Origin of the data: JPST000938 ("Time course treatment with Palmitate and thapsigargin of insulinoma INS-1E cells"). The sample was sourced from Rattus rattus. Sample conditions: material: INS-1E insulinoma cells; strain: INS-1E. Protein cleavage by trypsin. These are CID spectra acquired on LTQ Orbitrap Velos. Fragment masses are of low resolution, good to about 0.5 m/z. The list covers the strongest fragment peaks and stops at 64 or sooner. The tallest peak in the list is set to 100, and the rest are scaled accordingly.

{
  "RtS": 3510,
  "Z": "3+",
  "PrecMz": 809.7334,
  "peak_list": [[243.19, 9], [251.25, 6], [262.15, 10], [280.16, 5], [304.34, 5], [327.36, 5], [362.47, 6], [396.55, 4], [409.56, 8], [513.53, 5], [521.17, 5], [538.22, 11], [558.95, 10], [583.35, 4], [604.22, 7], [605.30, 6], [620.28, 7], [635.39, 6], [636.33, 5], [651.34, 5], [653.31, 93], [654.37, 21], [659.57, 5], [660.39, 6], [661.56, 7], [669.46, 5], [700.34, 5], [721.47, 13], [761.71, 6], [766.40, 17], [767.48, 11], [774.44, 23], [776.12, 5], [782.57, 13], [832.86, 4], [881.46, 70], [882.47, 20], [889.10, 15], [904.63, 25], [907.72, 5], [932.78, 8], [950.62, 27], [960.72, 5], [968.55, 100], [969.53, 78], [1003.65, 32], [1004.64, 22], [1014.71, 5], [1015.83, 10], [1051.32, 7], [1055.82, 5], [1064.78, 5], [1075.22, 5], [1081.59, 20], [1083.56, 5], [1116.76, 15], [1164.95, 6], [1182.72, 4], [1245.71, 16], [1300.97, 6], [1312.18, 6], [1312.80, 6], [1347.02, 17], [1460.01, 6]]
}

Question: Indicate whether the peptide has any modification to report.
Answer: Yes, the peptide has an iTRAQ 8-plex tag on the N-terminus and oxidation on M17.

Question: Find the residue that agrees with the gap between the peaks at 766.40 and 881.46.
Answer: With a residue mass of 115.03, aspartate (D) matches the gap of 115.06.

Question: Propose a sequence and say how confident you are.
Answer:
* (+304.21)-GQAVEDVLETLSDIDEM(+15.99)SR 99%

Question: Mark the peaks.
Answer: y2 = 262.15, y4 = 538.22, y5 = 653.31, y5^2 = 327.36, y6 = 766.40, y7 = 881.46, y8 = 968.55, y9 = 1081.59, y10 = 1182.72, b1 = 362.47, b4 = 660.39, b6 = 904.63, b7 = 1003.65, b8 = 1116.76, b8^2 = 558.95, b9 = 1245.71, b11 = 1460.01, b17^2 = 1083.56, y5-H2O = 635.39, y17-H2O^2 = 960.72, b11-H2O^2 = 721.47, y5 M+1 = 654.37, y7 M+1 = 882.47, b7 M+1 = 1004.64

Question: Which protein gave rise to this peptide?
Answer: Integrator complex subunit 1 (Ints1, F1M8D7, Rattus norvegicus), residues 2088 to 2106.

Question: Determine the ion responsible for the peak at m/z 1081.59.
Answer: At m/z 1081.59 the ion is y9, which denotes the last 9 residues (LSDIDEMSR), charge 1+.

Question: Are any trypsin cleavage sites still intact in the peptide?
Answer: No missed cleavages.

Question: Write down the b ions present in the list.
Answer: b1, b4, b6, b7, b8, b9, b11 and b17.